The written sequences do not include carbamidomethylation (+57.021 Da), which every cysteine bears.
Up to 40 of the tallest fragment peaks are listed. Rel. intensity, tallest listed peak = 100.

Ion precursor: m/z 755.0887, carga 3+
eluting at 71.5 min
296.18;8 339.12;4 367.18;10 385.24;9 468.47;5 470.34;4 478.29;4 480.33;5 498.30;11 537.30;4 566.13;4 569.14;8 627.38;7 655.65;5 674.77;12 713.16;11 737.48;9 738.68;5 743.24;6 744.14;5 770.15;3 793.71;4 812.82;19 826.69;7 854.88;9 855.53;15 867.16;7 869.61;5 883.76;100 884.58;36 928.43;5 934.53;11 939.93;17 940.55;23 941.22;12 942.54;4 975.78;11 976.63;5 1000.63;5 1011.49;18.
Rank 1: EIAALGGNIDQFVHPAVATALR (prob. 0.90)
Mods: none
Calculated monoisotopic mass: 2262.2121 Da
Matched intensity: 54%
Bonds covered: 9 of 21
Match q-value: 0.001
Explained peaks:
- b3-H2O, 296.18
- b4-H2O, 367.18
- b4, 385.24
- y9²⁺, 468.47
- b5-H2O, 480.33
- b5, 498.30
- b6-H2O, 537.30
- y20³⁺, 674.77
- y13²⁺, 713.16
- y15²⁺, 826.69
- y16²⁺, 854.88
- b17²⁺, 867.16
- y17²⁺, 883.76
- y18²⁺, 939.93
- y19²⁺, 975.78
- y20²⁺, 1011.49

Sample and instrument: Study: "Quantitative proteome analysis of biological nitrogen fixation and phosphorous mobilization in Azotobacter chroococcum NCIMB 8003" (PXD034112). Recorded for this sample: organism: Azotobacter chroococcum; strain: NCIMB 8003; material: cells. Digestion was done with trypsin. Spectra were recorded on Orbitrap Fusion using CID fragmentation. Low-resolution MS/MS; allow 0.5 m/z on fragment masses.